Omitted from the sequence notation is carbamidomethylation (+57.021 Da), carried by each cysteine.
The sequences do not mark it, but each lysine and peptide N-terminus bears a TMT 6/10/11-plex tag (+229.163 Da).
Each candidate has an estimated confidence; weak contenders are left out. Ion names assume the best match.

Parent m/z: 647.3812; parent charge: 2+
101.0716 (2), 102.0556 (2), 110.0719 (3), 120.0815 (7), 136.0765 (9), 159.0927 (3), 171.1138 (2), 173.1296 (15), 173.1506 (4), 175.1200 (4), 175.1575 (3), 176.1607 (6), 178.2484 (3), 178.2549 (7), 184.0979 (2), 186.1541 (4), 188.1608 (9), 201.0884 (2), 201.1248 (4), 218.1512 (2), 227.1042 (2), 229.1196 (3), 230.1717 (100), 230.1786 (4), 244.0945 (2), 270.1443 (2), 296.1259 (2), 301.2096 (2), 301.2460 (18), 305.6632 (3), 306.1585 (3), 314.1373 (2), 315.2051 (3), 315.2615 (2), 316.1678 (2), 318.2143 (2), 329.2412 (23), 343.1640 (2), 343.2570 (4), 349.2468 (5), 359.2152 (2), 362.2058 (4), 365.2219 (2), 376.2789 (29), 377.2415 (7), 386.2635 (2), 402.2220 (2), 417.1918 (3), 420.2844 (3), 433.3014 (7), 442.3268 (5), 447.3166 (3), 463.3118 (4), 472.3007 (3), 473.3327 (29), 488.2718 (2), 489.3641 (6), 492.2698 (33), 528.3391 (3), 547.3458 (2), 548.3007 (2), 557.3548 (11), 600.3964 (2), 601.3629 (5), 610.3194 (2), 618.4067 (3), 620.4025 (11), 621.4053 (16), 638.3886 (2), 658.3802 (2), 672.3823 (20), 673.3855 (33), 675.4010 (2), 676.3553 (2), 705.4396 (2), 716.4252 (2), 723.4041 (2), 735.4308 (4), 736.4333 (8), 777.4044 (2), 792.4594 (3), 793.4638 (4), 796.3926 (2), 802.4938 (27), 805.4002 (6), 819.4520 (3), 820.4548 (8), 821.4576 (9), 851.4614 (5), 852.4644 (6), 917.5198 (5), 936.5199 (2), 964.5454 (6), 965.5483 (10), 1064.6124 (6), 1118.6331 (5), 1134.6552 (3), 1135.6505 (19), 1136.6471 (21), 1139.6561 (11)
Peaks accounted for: y_1 376.2789; y_2 489.3641; y_3 618.4067; y_4 705.4396; y_5 802.4938; y_6 917.5198; b_1 377.2415; b_2 492.2698; b_4 676.3553; b_5 805.4002; y_3-H2O 600.3964; a_1 349.2468; a_5 777.4044; imm(E) 102.0556; imm(F) 120.0815; cleaved tag 230.1717
Candidate: FDPSELK (0.99)
Mods: only the fixed ones | Molecular formula: C54[13C]8H98N10[15N]2O17 | Theoretical neutral mass: 1292.7382 Da | Mass error: +7.5 ppm | Intensity explained: 33% | Cleavages seen: 6 of 6 | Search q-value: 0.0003 | From protein: Uroporphyrinogen decarboxylase (URO-D) domain-containing protein (Dhaf_1897, B8FQP8) | Location: 6-12 | Measured neutral mass: 1292.748 Da

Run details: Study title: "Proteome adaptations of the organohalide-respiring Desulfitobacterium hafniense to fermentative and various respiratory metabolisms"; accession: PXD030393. Sample from Desulfitobacterium hafniense DCB-2. Experimental condition: strain: DCB-2; material: cells; extract: OFF-Gel peptide fraction; fraction: 01. The peptides come from proteins digested with trypsin. These are HCD spectra acquired on Orbitrap Fusion Lumos.